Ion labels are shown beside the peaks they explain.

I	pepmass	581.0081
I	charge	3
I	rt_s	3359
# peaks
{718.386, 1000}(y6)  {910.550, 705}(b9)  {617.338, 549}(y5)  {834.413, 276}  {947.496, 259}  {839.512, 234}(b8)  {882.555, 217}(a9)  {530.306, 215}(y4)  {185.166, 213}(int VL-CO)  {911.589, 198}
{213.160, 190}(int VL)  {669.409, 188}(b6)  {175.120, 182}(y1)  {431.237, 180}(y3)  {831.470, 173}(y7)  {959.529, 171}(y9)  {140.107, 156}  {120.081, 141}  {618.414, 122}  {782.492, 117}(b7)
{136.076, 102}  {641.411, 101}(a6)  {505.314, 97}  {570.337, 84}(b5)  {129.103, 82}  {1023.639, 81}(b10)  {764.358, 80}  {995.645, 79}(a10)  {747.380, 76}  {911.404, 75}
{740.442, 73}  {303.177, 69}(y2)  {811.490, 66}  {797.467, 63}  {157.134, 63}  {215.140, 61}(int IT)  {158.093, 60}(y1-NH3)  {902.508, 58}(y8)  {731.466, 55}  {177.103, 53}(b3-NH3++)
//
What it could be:
1) VNRLSVLGAITSVQQR | confident, 99%
Mods: none; Formula: C74H133N25O23; Monoisotopic mass: 1740.0006 Da; Intensity explained: 72%; Bond coverage: 11 of 15; Protein match: Eukaryotic peptide chain release factor subunit 1 (ETF1, P62495); Taxon: Homo sapiens; Residues the ladder does not order: V1-S5

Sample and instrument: This sample is of Homo sapiens origin. Experimental condition: strain: U2OS; material: cells (histone gel bands from total extract). Protein digestion was performed with trypsin. The fragmentation method was HCD, and the measurements were made on Q Exactive HF.